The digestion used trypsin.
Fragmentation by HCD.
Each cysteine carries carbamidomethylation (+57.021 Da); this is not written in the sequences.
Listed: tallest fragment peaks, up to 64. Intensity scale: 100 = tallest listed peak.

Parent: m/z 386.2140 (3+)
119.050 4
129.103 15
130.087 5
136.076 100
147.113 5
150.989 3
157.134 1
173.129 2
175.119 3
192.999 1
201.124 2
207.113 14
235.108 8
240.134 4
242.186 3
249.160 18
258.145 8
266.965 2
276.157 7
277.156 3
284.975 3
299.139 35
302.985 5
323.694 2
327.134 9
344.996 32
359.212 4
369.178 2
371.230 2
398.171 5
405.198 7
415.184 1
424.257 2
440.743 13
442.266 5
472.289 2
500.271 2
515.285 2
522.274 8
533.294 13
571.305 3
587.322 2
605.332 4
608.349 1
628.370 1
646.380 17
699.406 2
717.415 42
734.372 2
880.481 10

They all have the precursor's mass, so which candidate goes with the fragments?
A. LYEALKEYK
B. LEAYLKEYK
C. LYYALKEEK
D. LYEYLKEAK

C fits best. Ion matches (b and y): 5 for A, 2 for B, 12 for C and 5 for D.

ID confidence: near certain, 99%
Peak assignments:
ion	m/z
y(1)-H2O+	129.103
y(1)-NH3+	130.087
immonium Y	136.076
y(1)+	147.113
YA-CO internal	207.113
YA internal	235.108
LK internal	242.186
a(2)+	249.160
y(2)-H2O+	258.145
y(2)+	276.157
b(2)+	277.156
YY-CO internal	299.139
y(5)++	323.694
YY internal	327.134
y(6)++	359.212
LKE internal	371.230
YYA internal	398.171
y(3)+	405.198
y(7)++	440.743
ALKE internal	442.266
LKEE internal	500.271
y(4)-H2O+	515.285
y(8)++	522.274
y(4)+	533.294
y(5)-H2O+	628.370
y(5)+	646.380
y(6)-H2O+	699.406
y(6)+	717.415
y(7)+	880.481